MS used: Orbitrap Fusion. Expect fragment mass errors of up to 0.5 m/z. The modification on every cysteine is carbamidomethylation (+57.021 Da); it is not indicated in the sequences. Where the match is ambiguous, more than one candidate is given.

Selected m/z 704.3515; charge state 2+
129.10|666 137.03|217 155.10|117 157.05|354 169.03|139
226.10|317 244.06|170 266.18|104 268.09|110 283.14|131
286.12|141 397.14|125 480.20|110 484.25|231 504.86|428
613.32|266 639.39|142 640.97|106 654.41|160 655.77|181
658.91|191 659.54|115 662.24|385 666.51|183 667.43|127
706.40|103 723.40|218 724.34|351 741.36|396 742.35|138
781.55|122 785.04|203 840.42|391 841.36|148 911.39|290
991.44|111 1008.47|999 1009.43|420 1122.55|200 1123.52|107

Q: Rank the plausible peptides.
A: GVENPAVQESNQK[Label:13C(6)15N(2)], 0.99

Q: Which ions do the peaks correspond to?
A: y1 = 155.10; y2 = 283.14; y3 = 397.14; y4 = 484.25; y5 = 613.32; y6 = 741.36; y7 = 840.42; y8 = 911.39; y9 = 1008.47; y9++ = 504.86; y10 = 1122.55; b2 = 157.05; b3 = 286.12; y1-H2O = 137.03; y2-NH3 = 266.18; y6-H2O = 723.40; y6-NH3 = 724.34; y9-NH3 = 991.44; b3-H2O = 268.09; b5-NH3 = 480.20; a2 = 129.10; y6 M+1 = 742.35; y7 M+1 = 841.36; y9 M+1 = 1009.43; y10 M+1 = 1123.52

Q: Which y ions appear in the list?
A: y1, y2, y3, y4, y5, y6, y7, y8, y9 and y10.